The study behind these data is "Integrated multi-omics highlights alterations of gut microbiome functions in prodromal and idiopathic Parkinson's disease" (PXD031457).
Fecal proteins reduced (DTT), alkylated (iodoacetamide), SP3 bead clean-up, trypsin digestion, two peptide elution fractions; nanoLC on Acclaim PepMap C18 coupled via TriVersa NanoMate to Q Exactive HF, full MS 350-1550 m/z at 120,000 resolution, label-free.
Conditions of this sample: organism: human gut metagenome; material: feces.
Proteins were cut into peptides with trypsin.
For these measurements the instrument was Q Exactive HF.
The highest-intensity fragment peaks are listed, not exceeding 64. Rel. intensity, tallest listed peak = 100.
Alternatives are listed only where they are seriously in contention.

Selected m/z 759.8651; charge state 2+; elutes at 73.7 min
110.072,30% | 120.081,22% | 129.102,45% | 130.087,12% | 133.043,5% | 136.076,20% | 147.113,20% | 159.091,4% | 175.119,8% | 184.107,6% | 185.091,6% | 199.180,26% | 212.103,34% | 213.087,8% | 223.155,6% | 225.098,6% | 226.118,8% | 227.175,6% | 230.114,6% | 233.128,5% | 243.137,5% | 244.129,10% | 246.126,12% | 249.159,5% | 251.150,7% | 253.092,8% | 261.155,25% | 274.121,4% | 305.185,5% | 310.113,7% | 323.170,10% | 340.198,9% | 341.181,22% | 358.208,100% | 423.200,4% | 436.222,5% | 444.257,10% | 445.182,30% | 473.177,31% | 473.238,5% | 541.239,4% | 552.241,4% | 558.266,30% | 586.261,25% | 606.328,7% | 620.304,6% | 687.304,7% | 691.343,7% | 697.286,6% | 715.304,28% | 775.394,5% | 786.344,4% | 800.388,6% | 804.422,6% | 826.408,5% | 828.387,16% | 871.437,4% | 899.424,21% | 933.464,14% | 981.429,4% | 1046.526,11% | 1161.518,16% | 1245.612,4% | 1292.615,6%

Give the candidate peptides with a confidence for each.
YGDHIELAFDPNK, probability 99%

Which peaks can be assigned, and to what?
[(147.113, "y1"), (261.155, "y2"), (358.208, "y3"), (473.238, "y4"), (620.304, "y5"), (691.343, "y6"), (804.422, "y7"), (933.464, "y8"), (473.177, "b4"), (586.261, "b5"), (715.304, "b6"), (828.387, "b7"), (899.424, "b8"), (1161.518, "b10"), (129.102, "y1-H2O"), (130.087, "y1-NH3"), (244.129, "y2-NH3"), (340.198, "y3-H2O"), (341.181, "y3-NH3"), (697.286, "b6-H2O"), (445.182, "a4"), (558.266, "a5"), (687.304, "a6"), (800.388, "a7"), (184.107, "PN-CO internal"), (185.091, "DP-CO internal"), (212.103, "PN internal"), (213.087, "DP internal"), (223.155, "HI-CO internal"), (225.098, "DH-CO internal"), (251.150, "HI internal"), (253.092, "DH internal"), (310.113, "GDH internal"), (423.200, "GDHI internal"), (110.072, "immonium H"), (120.081, "immonium F"), (136.076, "immonium Y")]